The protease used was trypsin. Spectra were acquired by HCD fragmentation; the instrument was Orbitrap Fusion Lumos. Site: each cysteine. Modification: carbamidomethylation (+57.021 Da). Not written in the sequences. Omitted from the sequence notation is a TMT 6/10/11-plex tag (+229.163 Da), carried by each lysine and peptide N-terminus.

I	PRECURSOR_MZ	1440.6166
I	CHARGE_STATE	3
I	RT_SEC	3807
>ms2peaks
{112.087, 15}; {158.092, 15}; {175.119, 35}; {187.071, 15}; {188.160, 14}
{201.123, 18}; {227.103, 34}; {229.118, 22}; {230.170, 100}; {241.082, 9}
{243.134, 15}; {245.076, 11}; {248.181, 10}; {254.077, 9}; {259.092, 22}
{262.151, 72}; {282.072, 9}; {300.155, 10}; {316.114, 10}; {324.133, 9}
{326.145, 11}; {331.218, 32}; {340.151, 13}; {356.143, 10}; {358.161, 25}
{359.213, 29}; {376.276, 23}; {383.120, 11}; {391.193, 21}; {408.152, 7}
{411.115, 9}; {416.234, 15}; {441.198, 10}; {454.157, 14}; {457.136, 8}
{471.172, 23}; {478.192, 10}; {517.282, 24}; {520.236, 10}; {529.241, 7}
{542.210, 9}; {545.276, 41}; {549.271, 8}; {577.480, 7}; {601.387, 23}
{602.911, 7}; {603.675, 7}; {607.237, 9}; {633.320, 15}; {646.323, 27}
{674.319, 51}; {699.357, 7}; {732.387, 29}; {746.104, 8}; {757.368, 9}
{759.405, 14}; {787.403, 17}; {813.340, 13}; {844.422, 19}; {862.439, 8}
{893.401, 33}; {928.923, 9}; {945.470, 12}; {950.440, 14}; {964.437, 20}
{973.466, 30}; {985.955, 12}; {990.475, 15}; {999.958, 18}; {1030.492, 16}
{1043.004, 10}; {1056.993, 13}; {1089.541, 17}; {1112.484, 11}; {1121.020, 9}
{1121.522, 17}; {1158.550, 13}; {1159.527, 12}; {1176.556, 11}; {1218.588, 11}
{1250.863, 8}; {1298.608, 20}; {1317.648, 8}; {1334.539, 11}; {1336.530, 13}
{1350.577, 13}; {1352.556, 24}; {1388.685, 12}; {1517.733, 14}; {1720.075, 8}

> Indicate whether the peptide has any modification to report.
Yes, list phosphorylation on S21 and phosphorylation on S22.

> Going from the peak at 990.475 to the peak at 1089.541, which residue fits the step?
A residue mass of 99.068, that of valine (V), matches the observed gap of 99.066.

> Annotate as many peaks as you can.
175.119 [y1] | 262.151 [y2] | 391.193 [y3] | 520.236 [y4] | 633.320 [y5] | 732.387 [y6] | 990.475 [y8] | 1089.541 [y9] | 1218.588 [y10] | 1317.648 [y11] | 1388.685 [y12] | 1517.733 [y13] | 359.213 [b1] | 416.234 [b2] | 545.276 [b3] | 674.319 [b4] | 787.403 [b5] | 844.422 [b6] | 973.466 [b7] | 1030.492 [b8] | 1159.527 [b9] | 893.401 [b14^2] | 928.923 [b15^2] | 964.437 [b16^2] | 999.958 [b17^2] | 1121.020 [b19^2] | 158.092 [y1-17] | 1298.608 [b10-17] | 331.218 [a1] | 517.282 [a3] | 646.323 [a4] | 759.405 [a5] | 945.470 [a7] | 187.071 [int(GE)] | 201.123 [int(VE-28)] | 227.103 [int(PE)] | 229.118 [int(VE)] | 241.082 [int(EE-18)] | 243.134 [int(EL)] | 245.076 [int(ED)] | 259.092 [int(EE)] | 300.155 [int(ELG)] | 316.114 [int(GEE)] | 340.151 [int(EVE-18)] | 356.143 [int(PEE)] | 358.161 [int(EVE)] | 471.172 [int(PEED)] | 542.210 [int(PEEDA)] | 112.087 [immonium R-17] | 230.170 [tag ion] | 1121.522 [b19^2+i]

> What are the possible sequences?
EGEELGEGERPEEDAAALELS[+79.9663]S[+79.9663]DEAVEVEEVIEESR
Confidence: 90%
Other contenders: n/a

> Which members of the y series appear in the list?
y1, y2, y3, y4, y5, y6, y8, y9, y10, y11, y12 and y13.

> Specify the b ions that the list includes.
b1, b2, b3, b4, b5, b6, b7, b8, b9, b14, b15, b16, b17 and b19.